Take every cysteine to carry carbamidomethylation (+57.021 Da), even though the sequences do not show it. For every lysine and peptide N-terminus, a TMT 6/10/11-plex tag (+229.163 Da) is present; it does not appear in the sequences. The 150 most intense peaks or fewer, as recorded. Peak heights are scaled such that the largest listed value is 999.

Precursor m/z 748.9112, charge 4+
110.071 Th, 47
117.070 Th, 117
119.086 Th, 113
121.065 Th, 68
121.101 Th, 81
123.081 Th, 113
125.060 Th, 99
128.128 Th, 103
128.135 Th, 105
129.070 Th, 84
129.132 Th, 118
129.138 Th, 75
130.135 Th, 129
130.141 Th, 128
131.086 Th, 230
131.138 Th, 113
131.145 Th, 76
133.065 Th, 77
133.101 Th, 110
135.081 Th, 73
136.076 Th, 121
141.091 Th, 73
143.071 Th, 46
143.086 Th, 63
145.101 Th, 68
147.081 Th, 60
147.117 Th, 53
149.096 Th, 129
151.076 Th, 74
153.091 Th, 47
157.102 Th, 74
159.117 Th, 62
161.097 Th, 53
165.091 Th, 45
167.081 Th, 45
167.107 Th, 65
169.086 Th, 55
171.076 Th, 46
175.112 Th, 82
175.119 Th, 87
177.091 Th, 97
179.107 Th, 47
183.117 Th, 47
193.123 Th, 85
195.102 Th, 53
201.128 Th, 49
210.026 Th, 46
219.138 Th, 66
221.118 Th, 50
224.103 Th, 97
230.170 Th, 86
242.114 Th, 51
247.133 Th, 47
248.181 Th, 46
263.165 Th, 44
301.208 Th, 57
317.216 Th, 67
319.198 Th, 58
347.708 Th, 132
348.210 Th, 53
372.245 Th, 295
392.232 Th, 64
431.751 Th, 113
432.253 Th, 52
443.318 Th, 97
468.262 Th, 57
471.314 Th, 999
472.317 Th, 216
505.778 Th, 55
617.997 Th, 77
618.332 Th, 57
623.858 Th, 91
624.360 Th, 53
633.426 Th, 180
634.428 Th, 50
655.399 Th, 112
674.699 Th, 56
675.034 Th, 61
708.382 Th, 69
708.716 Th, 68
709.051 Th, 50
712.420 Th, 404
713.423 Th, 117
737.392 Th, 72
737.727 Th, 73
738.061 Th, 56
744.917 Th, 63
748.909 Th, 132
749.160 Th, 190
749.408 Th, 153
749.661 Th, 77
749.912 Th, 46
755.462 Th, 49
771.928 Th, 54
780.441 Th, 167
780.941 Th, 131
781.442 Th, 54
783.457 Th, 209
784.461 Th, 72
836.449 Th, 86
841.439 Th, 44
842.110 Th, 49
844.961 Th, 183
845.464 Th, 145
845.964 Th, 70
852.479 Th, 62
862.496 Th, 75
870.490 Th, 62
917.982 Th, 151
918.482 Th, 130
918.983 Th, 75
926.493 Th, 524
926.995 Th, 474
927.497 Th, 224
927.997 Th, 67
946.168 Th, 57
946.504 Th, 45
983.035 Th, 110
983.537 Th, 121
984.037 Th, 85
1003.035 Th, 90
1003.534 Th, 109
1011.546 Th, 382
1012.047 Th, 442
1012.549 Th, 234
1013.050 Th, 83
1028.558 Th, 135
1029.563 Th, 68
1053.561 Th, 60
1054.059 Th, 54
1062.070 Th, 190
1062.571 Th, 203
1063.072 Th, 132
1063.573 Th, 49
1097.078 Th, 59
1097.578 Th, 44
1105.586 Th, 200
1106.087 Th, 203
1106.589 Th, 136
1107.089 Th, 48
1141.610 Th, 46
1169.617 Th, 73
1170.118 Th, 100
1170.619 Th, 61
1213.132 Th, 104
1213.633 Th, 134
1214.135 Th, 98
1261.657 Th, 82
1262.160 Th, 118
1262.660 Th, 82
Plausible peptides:
1. AAVPSGASTGIYEALELRDNDKTR, probability 99%
Formula: C123[13C]8H216N34[15N]2O43 | Calculated monoisotopic mass: 2991.6031 Da | Error: +4.2 ppm | Share of listed intensity explained: 77% | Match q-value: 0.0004 | Measured neutral mass: 2991.616 Da
Annotated peaks: b3+ (471.314); y13++ (926.493); y13++ isotope (926.995); y15++ isotope (1012.047); b6+ (712.420); y15++ (1011.546); b2+ (372.245); y15++ 2nd isotope (1012.549); y13++ 2nd isotope (927.497); b3+ isotope (472.317); b7+ (783.457); y16++ isotope (1062.571); y17++ isotope (1106.087); y17++ (1105.586); y16++ (1062.070); precursor++++ isotope (749.160); y12++ (844.961); y3+ (633.426); y11++ (780.441); precursor++++ 2nd isotope (749.408); y13-NH3++ (917.982); y12++ isotope (845.464); y17++ 2nd isotope (1106.589); b10+ (1028.558); y20++ isotope (1213.633); y16++ 2nd isotope (1063.072); precursor++++ (748.909); y11++ isotope (780.941); y13-NH3++ isotope (918.482); reporter ion (130.135); reporter ion (130.141); y14++ isotope (983.537); immonium Y (136.076); reporter ion (129.132); y21++ isotope (1262.160); b6+ isotope (713.423); reporter ion (131.138); y5++ (431.751); b5+ (655.399); y14++ (983.035); y15-NH3++ isotope (1003.534); reporter ion (128.135); y20++ (1213.132); reporter ion (128.128); y19++ isotope (1170.118); y20++ 2nd isotope (1214.135); a3+ (443.318); int PSG-H2O (224.103); y8++ (623.858); y15-NH3++ (1003.035); y1+ (175.119); y12-NH3++ (836.449); intact tag (230.170); y14++ 2nd isotope (984.037); y15++ 3rd isotope (1013.050); y21++ (1261.657); y21++ 2nd isotope (1262.660); y13+++ (617.997); precursor++++ 3rd isotope (749.661); reporter ion (131.145); reporter ion (129.138); y5+ (862.496); y13-NH3++ 2nd isotope (918.983); y17+++ isotope (737.727); y19++ (1169.617); b7+ isotope (784.461); y17+++ (737.392); y12++ 2nd isotope (845.964); y16+++ (708.382); y16+++ isotope (708.716); b10+ isotope (1029.563); y3++ (317.216); y13++ 3rd isotope (927.997); y10++ (744.917); b8-H2O+ (852.479); b8+ (870.490); y15+++ isotope (675.034); y19++ 2nd isotope (1170.619); y16-NH3++ (1053.561); y17-NH3++ (1097.078); b1+ (301.208); y13+++ isotope (618.332); y15+++ (674.699); y17+++ 2nd isotope (738.061); y11-NH3++ (771.928); y16-NH3++ isotope (1054.059); y11++ 2nd isotope (781.442); y8++ isotope (624.360); y5++ isotope (432.253); int PSG (242.114); y16+++ 2nd isotope (709.051); y3+ isotope (634.428); a7+ (755.462); y16++ 3rd isotope (1063.573); y17++ 3rd isotope (1107.089); y21+++ (841.439); y17-NH3++ isotope (1097.578)

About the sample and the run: The sample derives from Mus musculus. Recorded for this sample: strain: C57BL/6N; material: small intestine; extract: glycopeptide enriched (ZIC-HILIC); sex: 5 male and 5 female mice plus pooled reference in one TMT set. Digested with trypsin. Note that the data were acquired on Orbitrap Exploris 240 with HCD fragmentation.